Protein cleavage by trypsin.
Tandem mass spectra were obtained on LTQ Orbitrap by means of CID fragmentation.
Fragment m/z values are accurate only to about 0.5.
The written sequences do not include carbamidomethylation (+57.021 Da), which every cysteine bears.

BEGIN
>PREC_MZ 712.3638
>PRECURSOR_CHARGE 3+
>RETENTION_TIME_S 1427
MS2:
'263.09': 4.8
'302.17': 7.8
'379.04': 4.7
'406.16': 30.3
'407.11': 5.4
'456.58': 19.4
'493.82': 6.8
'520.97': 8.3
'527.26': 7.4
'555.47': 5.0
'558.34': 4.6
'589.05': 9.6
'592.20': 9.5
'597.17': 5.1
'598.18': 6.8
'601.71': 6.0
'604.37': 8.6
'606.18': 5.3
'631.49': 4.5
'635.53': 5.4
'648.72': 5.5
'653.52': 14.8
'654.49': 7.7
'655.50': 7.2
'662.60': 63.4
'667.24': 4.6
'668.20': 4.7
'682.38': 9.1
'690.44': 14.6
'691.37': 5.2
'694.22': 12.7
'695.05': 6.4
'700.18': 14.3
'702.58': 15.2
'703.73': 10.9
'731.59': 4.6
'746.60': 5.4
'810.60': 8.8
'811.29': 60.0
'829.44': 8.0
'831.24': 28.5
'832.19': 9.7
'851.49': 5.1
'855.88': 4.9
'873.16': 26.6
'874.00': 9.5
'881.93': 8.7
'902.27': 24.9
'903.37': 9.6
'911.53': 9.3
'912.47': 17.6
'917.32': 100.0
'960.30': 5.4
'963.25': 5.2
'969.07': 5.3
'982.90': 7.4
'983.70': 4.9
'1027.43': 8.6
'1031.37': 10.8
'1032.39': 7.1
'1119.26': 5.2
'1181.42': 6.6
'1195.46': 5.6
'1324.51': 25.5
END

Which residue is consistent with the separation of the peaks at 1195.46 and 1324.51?
For a gap of 129.05, the match is glutamate (E), with residue mass 129.04.

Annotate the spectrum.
{"302.17": "y3", "811.29": "y9", "406.16": "y9(2+)", "1027.43": "y11", "960.30": "y18(2+)", "1195.46": "b10", "598.18": "b10(2+)", "1324.51": "b11", "662.60": "b11(2+)", "881.93": "b16(2+)", "917.32": "b17(2+)", "589.05": "b5 or b10-18(2+)"}

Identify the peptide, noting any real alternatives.
SKPLYIYENSEPAAKAAPDA
Confidence: 99%

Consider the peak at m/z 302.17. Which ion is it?
That's y3 at m/z 302.17, in other words the last 3 residues (PDA), charge 1+.

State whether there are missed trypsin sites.
1 skipped, after K15.